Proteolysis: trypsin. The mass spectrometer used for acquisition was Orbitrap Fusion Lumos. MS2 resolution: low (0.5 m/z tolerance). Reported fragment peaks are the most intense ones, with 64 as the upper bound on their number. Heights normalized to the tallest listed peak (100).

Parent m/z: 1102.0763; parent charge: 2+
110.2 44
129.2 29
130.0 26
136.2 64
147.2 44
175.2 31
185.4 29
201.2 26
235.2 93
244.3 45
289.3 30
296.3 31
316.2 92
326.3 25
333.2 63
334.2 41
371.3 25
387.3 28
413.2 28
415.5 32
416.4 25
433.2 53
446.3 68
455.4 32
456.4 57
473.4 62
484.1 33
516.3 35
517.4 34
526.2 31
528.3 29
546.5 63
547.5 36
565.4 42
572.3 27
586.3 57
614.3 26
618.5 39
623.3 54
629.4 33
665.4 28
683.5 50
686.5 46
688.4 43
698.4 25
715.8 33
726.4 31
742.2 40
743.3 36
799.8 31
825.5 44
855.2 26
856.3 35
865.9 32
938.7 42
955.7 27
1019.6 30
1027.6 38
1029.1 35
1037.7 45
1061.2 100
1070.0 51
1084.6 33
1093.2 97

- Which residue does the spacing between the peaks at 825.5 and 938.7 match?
  gap=113.2; residue=leucine or isoleucine (L/I); residue mass=113.1

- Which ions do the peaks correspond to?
  147.2: y1 +K
333.2: y3 +GE
446.3: y4 +L
688.4: y6 +EL
235.2: b2 +HP
433.2: b4 +VV
546.5: b5 +I
683.5: b6 +H
825.5: b8 +AA
938.7: b9 +L
1037.7: b10 +V
129.2: y1-H2O
528.3: b5-H2O
665.4: b6-H2O
1019.6: b10-H2O
955.7: b18-H2O^2
1093.2: parent-H2O^2

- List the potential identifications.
  HPVVIHAALVSM[Oxidation]EDELLGEK (high, 99%)

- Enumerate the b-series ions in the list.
  b2, b4, b5, b6, b8, b9 and b10.

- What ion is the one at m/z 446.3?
  m/z 446.3: y4, the last 4 residues (LGEK), charge 1+.